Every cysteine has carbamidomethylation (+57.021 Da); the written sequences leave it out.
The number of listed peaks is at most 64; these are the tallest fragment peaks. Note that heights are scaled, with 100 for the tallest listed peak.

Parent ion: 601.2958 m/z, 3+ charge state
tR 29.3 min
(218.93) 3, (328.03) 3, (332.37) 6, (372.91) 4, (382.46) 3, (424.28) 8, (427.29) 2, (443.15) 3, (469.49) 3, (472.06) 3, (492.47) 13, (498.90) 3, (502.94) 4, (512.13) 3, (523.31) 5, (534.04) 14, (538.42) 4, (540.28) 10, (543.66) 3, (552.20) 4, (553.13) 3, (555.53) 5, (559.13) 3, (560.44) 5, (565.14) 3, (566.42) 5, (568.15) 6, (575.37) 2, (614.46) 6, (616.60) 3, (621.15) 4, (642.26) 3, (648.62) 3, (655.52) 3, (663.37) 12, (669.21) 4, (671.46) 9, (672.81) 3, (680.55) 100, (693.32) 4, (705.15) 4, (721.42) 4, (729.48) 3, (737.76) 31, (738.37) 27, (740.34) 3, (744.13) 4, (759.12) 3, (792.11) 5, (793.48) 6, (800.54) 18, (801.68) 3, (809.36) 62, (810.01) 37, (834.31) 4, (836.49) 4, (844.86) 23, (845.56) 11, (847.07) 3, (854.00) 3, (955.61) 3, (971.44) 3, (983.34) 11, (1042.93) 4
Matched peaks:
680.55 → y14++
809.36 → y16++
737.76 → y15++
844.86 → y17++
800.54 → y16-H2O++
534.04 → y16-H2O+++
492.47 → y15+++
663.37 → y7
540.28 → b5
671.46 → y14-H2O++
424.28 → y9++
566.42 → y6
443.15 → b4
955.61 → b9
Rank 1: IAE[+14.0157]DPSRDGPSPTSGSSK
Confidence in the match: 90%
Could also be: none found
Modified residues: methylation on E3
Chemical formula: C73H120N22O31
Theoretical neutral mass: 1800.8490 Da
Precursor mass error: +9.2 ppm
Explained intensity: 55%
Bonds covered: 8 of 17
Protein match: Ryanodine receptor 2 (Ryr2, E9Q401)
Position in protein: 2352-2369
Species: Mus musculus
Precursor neutral mass: 1800.866 Da
Order not shown by the fragments: S6-G9, P10-S11, T13-K18

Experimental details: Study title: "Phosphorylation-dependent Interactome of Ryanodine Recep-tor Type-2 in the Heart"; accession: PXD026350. The biological material was derived from Mus musculus. Sample conditions: material: heart ventricle lysate. Proteolysis was carried out with trypsin. Spectra were recorded on LTQ Orbitrap Discovery using CID fragmentation. Expect fragment mass errors of up to 0.5 m/z.